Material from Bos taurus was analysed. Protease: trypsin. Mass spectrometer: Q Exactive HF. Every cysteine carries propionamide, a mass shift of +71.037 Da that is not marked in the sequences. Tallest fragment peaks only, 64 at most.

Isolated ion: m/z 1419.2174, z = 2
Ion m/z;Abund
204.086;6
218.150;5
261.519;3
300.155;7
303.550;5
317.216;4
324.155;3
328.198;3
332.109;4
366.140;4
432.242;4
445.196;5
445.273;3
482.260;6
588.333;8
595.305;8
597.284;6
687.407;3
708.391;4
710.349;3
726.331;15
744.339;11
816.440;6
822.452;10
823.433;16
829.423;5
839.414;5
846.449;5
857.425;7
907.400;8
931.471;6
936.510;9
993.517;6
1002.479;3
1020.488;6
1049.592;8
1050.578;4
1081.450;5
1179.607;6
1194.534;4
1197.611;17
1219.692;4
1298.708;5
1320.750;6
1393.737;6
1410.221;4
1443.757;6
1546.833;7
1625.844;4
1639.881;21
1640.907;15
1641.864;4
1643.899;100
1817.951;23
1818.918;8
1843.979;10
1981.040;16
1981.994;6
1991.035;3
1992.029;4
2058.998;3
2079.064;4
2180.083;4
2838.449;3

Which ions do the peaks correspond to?
218.150 = y2, 300.155 = b3, 324.155 = internal-PPE, 328.198 = y3-H2O, 332.109 = internal-SDE, 445.273 = y4, 482.260 = b5-H2O, 595.305 = internal-PPETAV, 597.284 = b6-H2O, 726.331 = b7-H2O, 744.339 = b7, 822.452 = y16++, 823.433 = y8, 829.423 = a8, 839.414 = b8-H2O, 857.425 = b8, 936.510 = y9, 1002.479 = b9-H2O, 1020.488 = b9, 1049.592 = y10, 1194.534 = b10, 1219.692 = y12, 1320.750 = y13, 1410.221 = precursor-H2O++, 1546.833 = y15, 1643.899 = y16, 1817.951 = y17

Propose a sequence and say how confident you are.
EGILSDEIYCPPETAVLLGSYAVQAK
Match confidence: confident
Lower-ranked matches: n/a

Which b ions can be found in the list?
b3, b7, b8, b9 and b10.

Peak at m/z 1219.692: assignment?
The signal at m/z 1219.692 corresponds to y12, namely the last 12 residues (AVLLGSYAVQAK), charge 1+.